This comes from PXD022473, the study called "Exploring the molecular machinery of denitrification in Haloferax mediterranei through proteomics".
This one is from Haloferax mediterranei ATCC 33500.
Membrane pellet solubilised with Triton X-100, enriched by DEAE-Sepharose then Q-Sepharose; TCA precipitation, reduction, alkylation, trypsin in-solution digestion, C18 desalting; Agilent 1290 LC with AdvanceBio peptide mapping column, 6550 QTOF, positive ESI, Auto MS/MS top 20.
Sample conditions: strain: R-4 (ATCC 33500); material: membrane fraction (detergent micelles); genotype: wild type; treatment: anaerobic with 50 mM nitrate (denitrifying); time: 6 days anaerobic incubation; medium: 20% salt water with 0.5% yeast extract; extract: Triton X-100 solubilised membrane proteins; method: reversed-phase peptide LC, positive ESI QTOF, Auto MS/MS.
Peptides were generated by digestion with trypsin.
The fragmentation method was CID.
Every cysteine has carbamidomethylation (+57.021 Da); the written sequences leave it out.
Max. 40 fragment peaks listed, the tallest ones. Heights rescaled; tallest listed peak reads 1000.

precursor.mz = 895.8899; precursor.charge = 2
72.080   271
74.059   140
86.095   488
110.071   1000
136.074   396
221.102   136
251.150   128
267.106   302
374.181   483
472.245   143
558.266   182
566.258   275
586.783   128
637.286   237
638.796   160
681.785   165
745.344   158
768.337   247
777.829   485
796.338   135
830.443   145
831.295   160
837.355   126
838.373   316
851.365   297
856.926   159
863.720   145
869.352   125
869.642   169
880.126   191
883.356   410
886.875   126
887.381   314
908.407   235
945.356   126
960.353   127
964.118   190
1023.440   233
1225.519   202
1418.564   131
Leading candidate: DAIEHAMDLYEEHFA - 0.99
Mods: none | Chemical formula: C79H111N19O27S | Calculated monoisotopic mass: 1789.7618 Da | Error: +2.0 ppm | Explained intensity: 65% | Bond coverage: 9 of 14 | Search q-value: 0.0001 | Protein match: Inorganic pyrophosphatase (ppa, I3R2F0) | Protein positions: 163-177 | Order not fixed by the main ion series: A2-E4, L9-E12
Identified fragments: 86.095 (imm L/I), 110.071 (imm H), 136.074 (imm Y), 267.106 (int. EH), 374.181 (y3), 566.258 (b5), 637.286 (b6), 681.785 (y11^2), 768.337 (b7), 777.829 (b13^2), 838.373 (y14^2), 851.365 (b14^2), 883.356 (b8), 886.875 (precursor-H2O^2), 887.381 (precursor-NH3^2), 908.407 (y7), 1023.440 (y8), 1225.519 (y10)